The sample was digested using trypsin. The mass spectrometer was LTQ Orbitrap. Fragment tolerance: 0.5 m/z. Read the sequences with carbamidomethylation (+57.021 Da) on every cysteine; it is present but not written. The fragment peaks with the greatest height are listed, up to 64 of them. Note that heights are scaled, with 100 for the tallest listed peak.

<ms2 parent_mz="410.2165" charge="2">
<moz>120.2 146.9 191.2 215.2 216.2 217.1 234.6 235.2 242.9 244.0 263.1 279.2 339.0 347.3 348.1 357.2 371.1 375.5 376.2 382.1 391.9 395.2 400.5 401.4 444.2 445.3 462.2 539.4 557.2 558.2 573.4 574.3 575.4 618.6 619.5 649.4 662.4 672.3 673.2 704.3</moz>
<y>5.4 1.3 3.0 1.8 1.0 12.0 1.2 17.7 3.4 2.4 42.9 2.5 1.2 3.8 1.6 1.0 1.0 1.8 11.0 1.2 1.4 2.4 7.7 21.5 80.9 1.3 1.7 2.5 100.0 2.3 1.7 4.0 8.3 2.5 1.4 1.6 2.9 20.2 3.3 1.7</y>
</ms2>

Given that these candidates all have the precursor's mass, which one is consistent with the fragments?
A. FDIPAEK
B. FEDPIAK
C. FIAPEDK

Answer: A

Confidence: firm, 98%
Peak assignments:
235.2 → a(2)
263.1 → b(2)
279.2 → y(5)^2
347.3 → y(3)
376.2 → b(3)
401.4 → precursor-H2O^2
444.2 → y(4)
445.3 → y(4) iso1
539.4 → y(5)-H2O
557.2 → y(5)
558.2 → y(5) iso1
672.3 → y(6)